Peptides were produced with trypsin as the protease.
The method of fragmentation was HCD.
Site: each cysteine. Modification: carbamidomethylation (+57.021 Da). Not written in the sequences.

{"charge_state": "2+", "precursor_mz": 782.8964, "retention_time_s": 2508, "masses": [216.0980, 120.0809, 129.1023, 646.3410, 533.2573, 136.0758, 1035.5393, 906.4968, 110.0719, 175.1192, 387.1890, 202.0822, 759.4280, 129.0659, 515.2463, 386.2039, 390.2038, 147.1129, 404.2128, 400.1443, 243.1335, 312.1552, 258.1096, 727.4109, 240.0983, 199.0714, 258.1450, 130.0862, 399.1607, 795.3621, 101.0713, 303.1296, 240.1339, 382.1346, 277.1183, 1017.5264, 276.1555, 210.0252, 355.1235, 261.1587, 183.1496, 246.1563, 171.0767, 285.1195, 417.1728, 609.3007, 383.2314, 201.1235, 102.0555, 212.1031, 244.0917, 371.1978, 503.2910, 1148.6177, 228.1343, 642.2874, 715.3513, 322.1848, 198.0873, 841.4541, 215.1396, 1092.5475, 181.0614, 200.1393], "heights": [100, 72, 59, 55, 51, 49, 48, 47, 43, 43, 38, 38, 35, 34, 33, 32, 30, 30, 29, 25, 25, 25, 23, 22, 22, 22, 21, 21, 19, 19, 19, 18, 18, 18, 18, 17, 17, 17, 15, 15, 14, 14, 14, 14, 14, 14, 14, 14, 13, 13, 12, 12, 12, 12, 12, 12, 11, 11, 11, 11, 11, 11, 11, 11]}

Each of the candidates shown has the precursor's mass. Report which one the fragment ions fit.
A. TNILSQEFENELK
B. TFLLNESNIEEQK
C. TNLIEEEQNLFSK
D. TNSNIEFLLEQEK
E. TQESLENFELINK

Answer: D
Ion matches (b and y): 4 for A, 4 for B, 2 for C, 12 for D and 2 for E.

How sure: very strong, 99%
Peak annotations: b2 at 216.10, F immonium at 120.08, y1-H2O at 129.10, y5 at 646.34, y4 at 533.26, y8 at 1035.54, y7 at 906.50, y3-NH3 at 387.19, int NS at 202.08, y6 at 759.43, y4-H2O at 515.25, y3-H2O at 386.20, int IEF at 390.20, y1 at 147.11, y3 at 404.21, b4-NH3 at 400.14, int IE at 243.13, int EQ at 258.11, int EQ-H2O at 240.10, b2-NH3 at 199.07, y2-H2O at 258.15, y1-NH3 at 130.09, b4-H2O at 399.16, Q immonium at 101.07, b3 at 303.13, int EF at 277.12, y8-H2O at 1017.53, y2 at 276.16, int FL at 261.16, b3-H2O at 285.12, b4 at 417.17, E immonium at 102.06, y9 at 1148.62, int NI at 228.13, b2-H2O at 198.09, int IE-CO at 215.14, int NI-CO at 200.14